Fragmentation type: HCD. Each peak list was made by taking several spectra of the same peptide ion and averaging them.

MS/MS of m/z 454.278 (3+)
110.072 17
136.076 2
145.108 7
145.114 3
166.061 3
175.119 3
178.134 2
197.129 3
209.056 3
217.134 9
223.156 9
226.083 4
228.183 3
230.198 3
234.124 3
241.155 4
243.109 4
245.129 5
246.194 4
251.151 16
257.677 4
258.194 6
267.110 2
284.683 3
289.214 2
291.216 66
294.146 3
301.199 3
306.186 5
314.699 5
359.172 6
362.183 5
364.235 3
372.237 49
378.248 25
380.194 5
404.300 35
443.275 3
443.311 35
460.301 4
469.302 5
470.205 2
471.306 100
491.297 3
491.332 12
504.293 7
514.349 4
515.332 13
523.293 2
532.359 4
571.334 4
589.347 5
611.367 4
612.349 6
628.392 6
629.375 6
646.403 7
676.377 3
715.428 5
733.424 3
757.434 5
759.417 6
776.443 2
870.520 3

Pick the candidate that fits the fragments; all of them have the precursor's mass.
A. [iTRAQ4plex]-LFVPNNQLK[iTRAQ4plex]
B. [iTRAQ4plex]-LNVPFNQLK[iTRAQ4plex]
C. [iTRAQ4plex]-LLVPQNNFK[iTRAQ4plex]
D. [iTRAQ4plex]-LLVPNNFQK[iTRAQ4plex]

Answer: B, [iTRAQ4plex]-LNVPFNQLK[iTRAQ4plex].

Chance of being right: 0.99
Ion assignments: y1 291.216, y2 404.300, y3 532.359, y4 646.403, b1 258.194, b2 372.237, b3 471.306, b5 715.428, y3-H2O 514.349, y3-NH3 515.332, y4-H2O 628.392, y4-NH3 629.375, y5-NH3 776.443, a1 230.198, a3 443.311, int VP 197.129, int PF-CO 217.134, int NQ 243.109, int PF 245.129, int PFN 359.172, cleaved tag 145.108